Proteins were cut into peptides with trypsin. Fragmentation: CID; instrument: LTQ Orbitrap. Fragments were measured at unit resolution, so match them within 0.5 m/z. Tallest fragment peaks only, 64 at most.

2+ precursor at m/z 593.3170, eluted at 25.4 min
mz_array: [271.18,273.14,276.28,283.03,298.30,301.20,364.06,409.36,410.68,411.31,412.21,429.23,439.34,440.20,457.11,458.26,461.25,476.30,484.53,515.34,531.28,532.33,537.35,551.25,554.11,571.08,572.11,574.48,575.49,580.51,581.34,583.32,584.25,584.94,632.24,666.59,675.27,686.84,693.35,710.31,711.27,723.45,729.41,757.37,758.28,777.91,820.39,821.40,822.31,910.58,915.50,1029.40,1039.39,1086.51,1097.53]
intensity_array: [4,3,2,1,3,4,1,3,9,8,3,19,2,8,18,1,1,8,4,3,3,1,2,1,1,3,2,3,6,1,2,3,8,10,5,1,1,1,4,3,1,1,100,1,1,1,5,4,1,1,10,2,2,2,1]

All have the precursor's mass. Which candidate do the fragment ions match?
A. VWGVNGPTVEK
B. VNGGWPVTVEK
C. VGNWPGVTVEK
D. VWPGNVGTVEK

Option C, VGNWPGVTVEK. Matching the b and y ions to the spectrum gives 6 for A, 10 for B, 15 for C and 9 for D.

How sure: 0.99
Ion assignments:
mz,ion
729.41,y(7)
429.23,a(4)
457.11,b(4)
915.50,y(8)
584.25,precursor-H2O++
440.20,b(4)-NH3
476.30,y(4)
632.24,y(6)
693.35,b(7)-NH3
271.18,b(3)
583.32,a(6)
710.31,b(7)
515.34,y(9)++
537.35,b(5)-NH3
1029.40,y(9)
1086.51,y(10)
1039.39,b(10)
711.27,b(7) M+1